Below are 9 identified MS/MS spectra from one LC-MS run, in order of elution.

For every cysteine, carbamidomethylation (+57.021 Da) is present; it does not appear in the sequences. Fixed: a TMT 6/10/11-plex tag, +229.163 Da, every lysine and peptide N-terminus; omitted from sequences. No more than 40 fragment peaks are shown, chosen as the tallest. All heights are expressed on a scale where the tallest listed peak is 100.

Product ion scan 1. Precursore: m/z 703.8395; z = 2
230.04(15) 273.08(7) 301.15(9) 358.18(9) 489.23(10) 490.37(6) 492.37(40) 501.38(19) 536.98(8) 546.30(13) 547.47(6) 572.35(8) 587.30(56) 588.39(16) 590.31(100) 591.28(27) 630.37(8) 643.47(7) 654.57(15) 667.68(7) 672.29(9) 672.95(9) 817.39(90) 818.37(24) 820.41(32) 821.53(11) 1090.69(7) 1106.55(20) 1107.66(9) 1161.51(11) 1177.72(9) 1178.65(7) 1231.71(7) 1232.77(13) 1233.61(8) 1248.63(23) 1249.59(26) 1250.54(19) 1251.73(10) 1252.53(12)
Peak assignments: y5 at 489.23, y6 at 590.31, y8 at 820.41, y12 at 1106.55, b1 at 301.15, b2 at 358.18, b5 at 587.30, b7 at 817.39, b11 at 1161.51, y6-H2O at 572.35, a1 at 273.08, b5 13C at 588.39, y6 13C at 591.28, b7 13C at 818.37, y8 13C at 821.53, y12 13C at 1107.66
Assignment: AGGGDDDTTAAAR
Estimated probability: 99%
Close rivals: none found
Mass error: +0.6 ppm

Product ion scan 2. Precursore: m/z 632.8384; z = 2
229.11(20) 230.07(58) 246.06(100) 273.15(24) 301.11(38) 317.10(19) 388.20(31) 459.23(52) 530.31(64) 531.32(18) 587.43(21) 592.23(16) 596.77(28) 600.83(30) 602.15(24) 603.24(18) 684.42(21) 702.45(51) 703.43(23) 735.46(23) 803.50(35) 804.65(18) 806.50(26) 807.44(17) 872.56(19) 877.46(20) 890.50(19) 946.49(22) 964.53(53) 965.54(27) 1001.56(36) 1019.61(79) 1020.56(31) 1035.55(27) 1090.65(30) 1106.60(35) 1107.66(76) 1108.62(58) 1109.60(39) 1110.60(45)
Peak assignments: y2 at 246.06, y7 at 735.46, y8 at 806.50, y9 at 877.46, y10 at 964.53, b1 at 301.11, b2 at 388.20, b3 at 459.23, b4 at 530.31, b6 at 702.45, b7 at 803.50, b8 at 890.50, b9 at 1019.61, b10 at 1090.65, y2-NH3 at 229.11, y10-H2O at 946.49, b6-H2O at 684.42, b8-H2O at 872.56, b9-H2O at 1001.56, a1 or y5-H2O^2 at 273.15, b4 13C at 531.32, b6 13C at 703.43, b7 13C at 804.65, y8 13C at 807.44, y10 13C at 965.54, b9 13C at 1020.56
Assignment: ASAATATSEAR
Estimated probability: 99%
Close rivals: none found
Mass error: +0.1 ppm

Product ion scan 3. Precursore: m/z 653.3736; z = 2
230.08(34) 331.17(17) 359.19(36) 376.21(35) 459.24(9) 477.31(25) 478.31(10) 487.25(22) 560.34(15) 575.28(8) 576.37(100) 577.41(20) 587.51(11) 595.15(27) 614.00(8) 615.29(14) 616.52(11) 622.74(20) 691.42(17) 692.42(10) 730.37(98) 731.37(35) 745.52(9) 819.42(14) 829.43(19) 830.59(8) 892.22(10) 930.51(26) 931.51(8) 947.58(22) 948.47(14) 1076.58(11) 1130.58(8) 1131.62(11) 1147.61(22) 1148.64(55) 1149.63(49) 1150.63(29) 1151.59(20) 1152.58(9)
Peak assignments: y1 at 376.21, y2 at 477.31, y3 at 576.37, y4 at 691.42, y5 at 819.42, y6 at 947.58, b1 at 359.19, b2 at 487.25, b3 at 615.29, b4 at 730.37, b5 at 829.43, a1 at 331.17, a2 at 459.24, b6 or y6-NH3 at 930.51, y2 13C at 478.31, y3 13C at 577.41, b4 13C at 731.37, b5 13C at 830.59, y6 13C at 948.47
Assignment: EQQDVTK
Estimated probability: 99%
Close rivals: none found
Mass error: -1.2 ppm

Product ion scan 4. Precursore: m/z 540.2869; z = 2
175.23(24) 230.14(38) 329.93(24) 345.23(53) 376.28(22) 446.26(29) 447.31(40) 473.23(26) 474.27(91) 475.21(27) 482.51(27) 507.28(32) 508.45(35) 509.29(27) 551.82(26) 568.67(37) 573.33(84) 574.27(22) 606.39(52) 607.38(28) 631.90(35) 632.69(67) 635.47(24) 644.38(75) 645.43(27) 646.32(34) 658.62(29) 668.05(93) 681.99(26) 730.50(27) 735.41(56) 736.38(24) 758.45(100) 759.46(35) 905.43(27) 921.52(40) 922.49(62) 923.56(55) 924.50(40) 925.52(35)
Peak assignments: y1 at 175.23, y4 at 507.28, y5 at 606.39, y6 at 735.41, b1 at 345.23, b2 at 474.27, b3 at 573.33, b4 at 644.38, b5 at 758.45, b6 at 905.43, a2 at 446.26, b2 13C at 475.21, b3 13C at 574.27, b4 13C at 645.43, y6 13C at 736.38, b5 13C at 759.46
Assignment: DEVANFR
Estimated probability: 99%
Close rivals: none found
Mass error: -1.6 ppm

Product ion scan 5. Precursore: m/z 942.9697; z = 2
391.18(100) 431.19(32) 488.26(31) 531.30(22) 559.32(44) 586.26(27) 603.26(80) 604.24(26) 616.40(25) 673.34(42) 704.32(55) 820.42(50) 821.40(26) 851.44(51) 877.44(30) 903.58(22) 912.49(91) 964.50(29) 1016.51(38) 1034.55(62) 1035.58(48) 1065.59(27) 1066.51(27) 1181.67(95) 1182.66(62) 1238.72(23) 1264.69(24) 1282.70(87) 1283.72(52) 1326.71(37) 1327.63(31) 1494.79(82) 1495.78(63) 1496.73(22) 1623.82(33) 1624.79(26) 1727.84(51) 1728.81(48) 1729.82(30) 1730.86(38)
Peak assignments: y3 at 391.18, y5 at 603.26, y6 at 704.32, y7 at 851.44, y8 at 964.50, y9 at 1065.59, y12 at 1326.71, b2 at 431.19, b3 at 488.26, b4 at 559.32, b5 at 616.40, b6 at 673.34, b7 at 820.42, b9 at 1034.55, b10 at 1181.67, b11 at 1282.70, b13 at 1494.79, b14 at 1623.82, y5-NH3 at 586.26, b8-H2O at 903.58, b9-H2O at 1016.51, b11-H2O at 1264.69, a4 at 531.30, y5 13C at 604.24, b7 13C at 821.40, b9 13C at 1035.58, b10 13C at 1182.66, b11 13C at 1283.72, y12 13C at 1327.63, b13 13C at 1495.78, b14 13C at 1624.79
Assignment: SNGAGGFTLFTPDESR
Estimated probability: 99%
Close rivals: none found
Mass error: +1.7 ppm

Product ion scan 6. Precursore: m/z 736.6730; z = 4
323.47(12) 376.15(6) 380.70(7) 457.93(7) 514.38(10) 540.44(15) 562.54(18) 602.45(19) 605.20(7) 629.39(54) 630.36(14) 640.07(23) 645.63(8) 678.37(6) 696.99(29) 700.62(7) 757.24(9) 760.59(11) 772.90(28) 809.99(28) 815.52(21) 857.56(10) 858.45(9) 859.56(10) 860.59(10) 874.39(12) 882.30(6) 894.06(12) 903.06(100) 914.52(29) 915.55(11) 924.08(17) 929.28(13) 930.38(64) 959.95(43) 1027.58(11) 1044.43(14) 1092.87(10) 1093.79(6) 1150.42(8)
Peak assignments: y3 at 645.63, y3^2 at 323.47, y4 at 760.59, y4^2 at 380.70, y12^2 at 874.39, y13^3 at 602.45, y14^3 at 640.07, y16^2 at 1044.43, b4 at 514.38, b5 at 629.39, b8 at 914.52, b8^2 at 457.93, b9 at 1027.58, b19^2 at 1092.87, b20^2 at 1150.42, b22^3 at 924.08, b7 or y5-H2O at 857.56, b5 13C at 630.36, b8 13C at 915.55
Assignment: AAAADVEGLLGEGAKGTVDDKLR
Estimated probability: 99%
Close rivals: none found
Mass error: -0.6 ppm

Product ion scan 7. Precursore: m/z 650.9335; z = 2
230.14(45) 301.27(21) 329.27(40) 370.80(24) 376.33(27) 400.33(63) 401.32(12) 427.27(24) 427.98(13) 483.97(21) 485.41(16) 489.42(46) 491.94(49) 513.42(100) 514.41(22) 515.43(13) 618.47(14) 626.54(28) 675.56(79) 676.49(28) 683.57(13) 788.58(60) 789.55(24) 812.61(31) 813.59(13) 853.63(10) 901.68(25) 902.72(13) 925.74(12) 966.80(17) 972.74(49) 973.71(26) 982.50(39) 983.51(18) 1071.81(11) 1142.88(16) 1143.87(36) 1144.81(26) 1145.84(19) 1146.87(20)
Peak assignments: y1 at 376.33, y2 at 489.42, y3 at 618.47, y4 at 675.56, y5 at 788.58, y6 at 901.68, y7 at 972.74, b1 at 329.27, b2 at 400.33, b3 at 513.42, b4 at 626.54, b5 at 683.57, b6 at 812.61, b7 at 925.74, a1 at 301.27, a3 at 485.41, b2 13C at 401.32, b3 13C at 514.41, y4 13C at 676.49, y5 13C at 789.55, b6 13C at 813.59, y6 13C at 902.72, y7 13C at 973.71
Assignment: VALLGELK
Estimated probability: 99%
Close rivals: none found
Mass error: -0.6 ppm

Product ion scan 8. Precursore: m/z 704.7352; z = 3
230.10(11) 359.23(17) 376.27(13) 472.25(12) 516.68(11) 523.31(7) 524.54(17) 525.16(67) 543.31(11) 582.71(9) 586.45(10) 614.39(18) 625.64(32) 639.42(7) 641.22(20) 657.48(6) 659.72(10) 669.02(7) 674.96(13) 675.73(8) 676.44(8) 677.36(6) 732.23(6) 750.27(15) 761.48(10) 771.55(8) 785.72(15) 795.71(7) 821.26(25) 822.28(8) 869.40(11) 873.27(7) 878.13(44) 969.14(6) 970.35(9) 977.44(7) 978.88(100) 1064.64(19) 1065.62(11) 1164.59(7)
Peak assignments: y1 at 376.27, y7^2 at 525.16, y8^2 at 582.71, y9^2 at 625.64, y10^2 at 676.44, y11^2 at 750.27, y12^2 at 785.72, y13^2 at 821.26, b1 at 359.23, b2 at 472.25, b3 at 543.31, b4 at 614.39, b5 at 761.48, b8 at 1064.64, y4-NH3 at 657.48, y5-NH3 at 771.55, y3-NH3 or a4 at 586.45, b8 13C at 1065.62
Assignment: EIAAFTSDFLNAARK
Estimated probability: 99%
Close rivals: none found
Mass error: +2.7 ppm

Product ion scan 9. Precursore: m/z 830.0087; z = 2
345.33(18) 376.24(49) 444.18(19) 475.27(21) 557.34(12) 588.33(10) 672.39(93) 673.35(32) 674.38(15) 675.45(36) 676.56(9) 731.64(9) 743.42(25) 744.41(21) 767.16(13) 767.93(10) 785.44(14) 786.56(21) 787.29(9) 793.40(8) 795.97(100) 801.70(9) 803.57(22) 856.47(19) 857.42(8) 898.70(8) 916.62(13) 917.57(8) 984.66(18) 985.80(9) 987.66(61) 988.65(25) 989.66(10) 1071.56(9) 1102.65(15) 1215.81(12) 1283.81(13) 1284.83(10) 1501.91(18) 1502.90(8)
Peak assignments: y1 at 376.24, y2 at 475.27, y3 at 588.33, y4 at 675.45, y5 at 803.57, y6 at 916.62, y7 at 987.66, y8 at 1102.65, y9 at 1215.81, b1 at 345.33, b2 at 444.18, b3 at 557.34, b4 at 672.39, b5 at 743.42, b6 at 856.47, b7 at 984.66, b8 at 1071.56, b10 at 1283.81, y5-H2O at 785.44, y5-NH3 at 786.56, y6-H2O at 898.70, b4 13C at 673.35, y4 13C at 676.56, b6 13C at 857.42, y6 13C at 917.57, b7 13C at 985.80, y7 13C at 988.65, b10 13C at 1284.83
Assignment: DVLDALQSLVK
Estimated probability: 99%
Close rivals: none found
Mass error: +0.5 ppm

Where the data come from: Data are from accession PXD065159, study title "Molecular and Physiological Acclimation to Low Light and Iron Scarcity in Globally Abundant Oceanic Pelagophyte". Sample source (organism): Pelagomonas calceolata. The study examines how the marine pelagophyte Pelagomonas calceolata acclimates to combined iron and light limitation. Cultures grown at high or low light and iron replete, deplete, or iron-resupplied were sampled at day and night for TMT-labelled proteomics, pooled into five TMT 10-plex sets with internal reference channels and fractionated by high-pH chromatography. Recorded for this sample: strain: CCMP1756; material: cells; medium: Aquil synthetic seawater; mixed conditions: iron replete, deplete and resupply at high and low light, day and night, plus pooled reference; fraction: 9. The proteins had been digested by trypsin. Tandem mass spectra were obtained on LTQ Orbitrap Velos by means of CID fragmentation. Fragment masses are of low resolution, good to about 0.5 m/z.